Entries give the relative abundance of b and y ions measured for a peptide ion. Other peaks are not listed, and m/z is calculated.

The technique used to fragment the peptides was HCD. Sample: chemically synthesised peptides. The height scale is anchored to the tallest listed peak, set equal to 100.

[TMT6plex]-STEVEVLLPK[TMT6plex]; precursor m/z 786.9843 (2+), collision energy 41
```text
317.202, 24 "b1"
376.276, 26 "y1"
418.250, 15 "b2"
473.328, 100 "y2"
547.292, 61 "b3"
586.413, 10 "y3"
646.361, 33 "b4"
699.497, 4 "y4"
775.404, 97 "b5"
798.565, 2 "y5"
874.472, 43 "b6"
987.556, 17 "b7"
1100.640, 3 "b8"
```

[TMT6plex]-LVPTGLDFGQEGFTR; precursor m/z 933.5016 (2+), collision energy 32
```text
175.119, 7 "y1"
276.167, 1 "y2"
343.254, 77 "b1"
442.323, 100 "b2"
480.257, 15 "y4"
609.299, 2 "y5"
640.423, 3 "b4"
697.445, 2 "b5"
712.844, 5 "y13(2+)"
762.378, 3 "y14(2+)"
794.379, 3 "y7"
810.529, 3 "b6"
925.556, 15 "b7"
941.448, 29 "y8"
1056.474, 3 "y9"
1072.624, 2 "b8"
1129.646, 1 "b9"
1169.559, 1 "y10"
1226.580, 3 "y11"
1257.704, 1 "b10"
1327.628, 3 "y12"
1386.747, 2 "b11"
1424.680, 51 "y13"
1523.749, 9 "y14"
1691.884, 1 "b14"
```

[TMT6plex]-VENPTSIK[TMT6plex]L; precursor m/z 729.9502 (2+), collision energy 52
```text
329.239, 100 "b1"
458.281, 78 "b2"
489.360, 29 "y2"
572.324, 39 "b3"
602.444, 5 "y3"
669.377, 6 "b4"
689.476, 6 "y4"
770.425, 5 "b5"
790.524, 2 "y5"
857.457, 4 "b6"
887.576, 3 "y6"
```

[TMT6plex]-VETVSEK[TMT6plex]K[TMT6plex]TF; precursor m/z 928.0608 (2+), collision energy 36
```text
329.239, 53 "b1"
458.281, 58 "b2"
559.329, 55 "b3"
599.366, 16 "y6(2+)"
624.392, 38 "y3"
658.397, 34 "b4"
699.424, 22 "y8(2+)"
745.429, 13 "b5"
763.945, 18 "y9(2+)"
794.997, 45 "b8(2+)"
845.521, 36 "b9(2+)"
874.472, 23 "b6"
981.650, 62 "y4"
1110.692, 26 "y5"
1197.724, 100 "y6"
1231.730, 23 "b7"
1296.793, 33 "y7"
1397.840, 46 "y8"
1526.883, 78 "y9"
```

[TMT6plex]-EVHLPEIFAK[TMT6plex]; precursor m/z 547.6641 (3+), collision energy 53
```text
298.174, 12 "b3(2+)"
359.213, 100 "b1"
376.276, 21 "y1"
447.313, 24 "y2"
458.281, 76 "b2"
594.381, 16 "y3"
595.340, 29 "b3"
707.465, 4 "y4"
708.424, 3 "b4"
```

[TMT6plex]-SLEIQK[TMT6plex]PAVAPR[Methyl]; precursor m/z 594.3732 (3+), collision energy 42
```text
189.135, 80 "y1"
286.187, 24 "y2"
312.695, 2 "y6(2+)"
317.202, 56 "b1"
357.224, 17 "y3"
430.286, 35 "b2"
456.293, 11 "y4"
491.324, 12 "y7(2+)"
527.330, 11 "y5"
555.353, 8 "y8(2+)"
559.329, 100 "b3"
579.368, 76 "b6(2+)"
611.895, 18 "y9(2+)"
624.383, 93 "y6"
627.895, 6 "b7(2+)"
663.413, 51 "b8(2+)"
672.413, 32 "b4"
676.417, 10 "y10(2+)"
712.948, 27 "b9(2+)"
732.959, 7 "y11(2+)"
748.466, 12 "b10(2+)"
800.472, 28 "b5"
981.641, 7 "y7"
1109.699, 7 "y8"
1222.783, 4 "y9"
```